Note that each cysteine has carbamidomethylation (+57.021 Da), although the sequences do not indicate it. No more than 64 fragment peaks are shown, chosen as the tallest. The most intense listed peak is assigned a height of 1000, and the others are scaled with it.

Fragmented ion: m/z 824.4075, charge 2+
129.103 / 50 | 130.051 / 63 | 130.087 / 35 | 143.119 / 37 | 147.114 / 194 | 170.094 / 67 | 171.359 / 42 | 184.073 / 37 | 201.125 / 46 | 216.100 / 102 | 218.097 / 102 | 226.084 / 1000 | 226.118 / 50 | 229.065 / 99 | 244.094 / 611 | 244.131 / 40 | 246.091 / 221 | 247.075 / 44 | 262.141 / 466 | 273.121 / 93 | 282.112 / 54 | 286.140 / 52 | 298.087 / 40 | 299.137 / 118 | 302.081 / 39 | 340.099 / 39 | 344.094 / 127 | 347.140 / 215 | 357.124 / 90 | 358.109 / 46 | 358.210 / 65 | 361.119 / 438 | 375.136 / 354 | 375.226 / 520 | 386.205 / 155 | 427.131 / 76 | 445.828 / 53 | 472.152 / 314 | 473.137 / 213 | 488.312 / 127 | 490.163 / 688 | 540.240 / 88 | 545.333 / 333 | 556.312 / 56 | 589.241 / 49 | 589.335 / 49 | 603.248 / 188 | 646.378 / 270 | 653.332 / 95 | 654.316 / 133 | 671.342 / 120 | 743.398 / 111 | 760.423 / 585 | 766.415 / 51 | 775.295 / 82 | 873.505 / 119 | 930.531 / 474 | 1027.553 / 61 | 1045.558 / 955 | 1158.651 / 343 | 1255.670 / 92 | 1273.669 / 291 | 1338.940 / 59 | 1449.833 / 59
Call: [Acetyl]-SNMDIDGINTGIIDK - almost certain, 99%
PTMs: acetylation on the N-terminus; Chemical formula: C68H114N18O27S; Calculated mass: 1646.7822 Da; Precursor error: +11.1 ppm; Share of listed intensity explained: 85%; Backbone bonds with an ion: 14 of 14; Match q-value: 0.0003; Protein: Nucleoprotein (NP, A0A2R3ZNH9); Protein's organism: Influenza B; Measured neutral mass: 1646.800 Da
Labelled peaks: 129.103 is y1-18, 130.051 is b1, 130.087 is y1-17, 147.114 is y1, 216.100 is a2, 218.097 is int NM-28, 226.084 is b2-18, 244.094 is b2, 244.131 is y2-18, 246.091 is int NM, 247.075 is int MD, 262.141 is y2, 273.121 is int NTG, 286.140 is int IDG, 347.140 is a3, 357.124 is b3-18, 358.109 is b3-17, 361.119 is int NMD, 375.136 is b3, 375.226 is y3, 386.205 is int GINT, 472.152 is b4-18, 473.137 is b4-17, 488.312 is y4, 490.163 is b4, 545.333 is y5, 603.248 is b5, 646.378 is y6, 743.398 is y7-17, 760.423 is y7, 775.295 is b7, 873.505 is y8, 930.531 is y9, 1027.553 is y10-18, 1045.558 is y10, 1158.651 is y11, 1255.670 is y12-18, 1273.669 is y12

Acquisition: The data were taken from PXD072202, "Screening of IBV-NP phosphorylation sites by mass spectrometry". Species in the dataset: Influenza B virus and Influenza B virus (B/Yamanashi/61/2008). The sample: strain: B/Yamanashi/61/2008; extract: in-gel tryptic digest. Proteins were subjected to digestion with trypsin. The spectra were recorded on Q Exactive.